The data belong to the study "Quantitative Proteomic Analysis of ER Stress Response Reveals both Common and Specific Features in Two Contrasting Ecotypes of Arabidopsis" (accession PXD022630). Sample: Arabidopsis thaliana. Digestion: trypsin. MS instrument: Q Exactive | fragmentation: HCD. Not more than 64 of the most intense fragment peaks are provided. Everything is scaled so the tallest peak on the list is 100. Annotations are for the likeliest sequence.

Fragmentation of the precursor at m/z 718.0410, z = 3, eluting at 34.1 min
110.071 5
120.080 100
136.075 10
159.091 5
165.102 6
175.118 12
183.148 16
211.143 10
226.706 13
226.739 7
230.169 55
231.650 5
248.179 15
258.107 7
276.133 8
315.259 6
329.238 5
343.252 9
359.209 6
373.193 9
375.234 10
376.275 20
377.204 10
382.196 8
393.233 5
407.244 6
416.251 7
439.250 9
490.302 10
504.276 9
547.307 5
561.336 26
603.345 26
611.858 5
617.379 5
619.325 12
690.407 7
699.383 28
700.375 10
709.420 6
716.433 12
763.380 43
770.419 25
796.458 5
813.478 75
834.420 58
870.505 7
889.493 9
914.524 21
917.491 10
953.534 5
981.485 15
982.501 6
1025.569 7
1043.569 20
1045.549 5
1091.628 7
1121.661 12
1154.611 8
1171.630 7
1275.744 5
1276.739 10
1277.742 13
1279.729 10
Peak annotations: 120.080 imm(F); 175.118 y1; 183.148 int. PI-CO; 211.143 int. PI; 230.169 tag ion; 258.107 int. QE; 276.133 int. FQ; 375.234 y3; 377.204 b1; 407.244 y7(2+); 439.250 int. PIVE; 504.276 y4; 547.307 b3; 603.345 y5; 699.383 b5-CH4SO; 700.375 b5-CH4SO M+1; 716.433 y6; 763.380 b5; 770.419 b6-CH4SO; 796.458 y7-NH3; 813.478 y7; 834.420 b6; 914.524 y8; 917.491 b7-CH4SO; 981.485 b7; 982.501 b7 M+1; 1025.569 y9-H2O; 1043.569 y9; 1045.549 b8-CH4SO; 1154.611 y10-NH3; 1171.630 y10
Best hit: (tmt)-M(ox)IGTDAFQETPIVEVTR
Certainty: near certain
Not ruled out: none
Mods: a TMT 6/10/11-plex tag on the N-terminus and oxidation on M1 | Calculated monoisotopic mass: 2151.1085 Da | Precursor mass error: -3.4 ppm | Bonds covered: 13 of 16 | Precursor neutral mass: 2151.101 Da | Stretches of unproven order: I2-G3, T4-D5, V15-T16